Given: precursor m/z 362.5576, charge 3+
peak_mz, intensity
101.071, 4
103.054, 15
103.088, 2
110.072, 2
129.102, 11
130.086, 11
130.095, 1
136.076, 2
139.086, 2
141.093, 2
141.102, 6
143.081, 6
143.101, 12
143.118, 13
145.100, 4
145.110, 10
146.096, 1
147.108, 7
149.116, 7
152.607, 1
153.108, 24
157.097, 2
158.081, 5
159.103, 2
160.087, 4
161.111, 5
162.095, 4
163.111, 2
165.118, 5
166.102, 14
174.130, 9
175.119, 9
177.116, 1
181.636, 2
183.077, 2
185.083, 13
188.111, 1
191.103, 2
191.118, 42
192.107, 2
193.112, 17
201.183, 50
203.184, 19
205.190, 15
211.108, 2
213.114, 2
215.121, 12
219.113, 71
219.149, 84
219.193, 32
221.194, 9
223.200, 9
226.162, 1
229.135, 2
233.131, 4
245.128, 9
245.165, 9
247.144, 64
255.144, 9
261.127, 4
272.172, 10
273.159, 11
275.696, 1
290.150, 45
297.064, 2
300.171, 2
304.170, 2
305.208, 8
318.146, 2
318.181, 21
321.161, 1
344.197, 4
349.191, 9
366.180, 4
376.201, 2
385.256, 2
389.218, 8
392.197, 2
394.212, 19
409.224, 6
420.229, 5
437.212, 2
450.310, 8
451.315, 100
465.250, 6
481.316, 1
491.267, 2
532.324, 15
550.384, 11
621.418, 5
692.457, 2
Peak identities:
451.315	y1
226.162	y1^2
550.384	y2
275.696	y2^2
621.418	y3
692.457	y4
247.144	b2
394.212	b3
465.250	b4
229.135	b2-H2O
376.201	b3-H2O
219.149	a2
290.150	internal-FAA
318.181	internal-VFA
389.218	internal-VFAA
Proposed peptide: FVFAAVK(itraq8) [0.90]
Formula: C47[13C]7H84N11[15N]O11 | Theoretical neutral mass: 1084.6588 Da | Precursor error: -7.2 ppm | Observed mass: 1084.651 Da | Residues whose order the peaks leave open: F1-V2

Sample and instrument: enzyme=trypsin. The measurements were made on Q Exactive.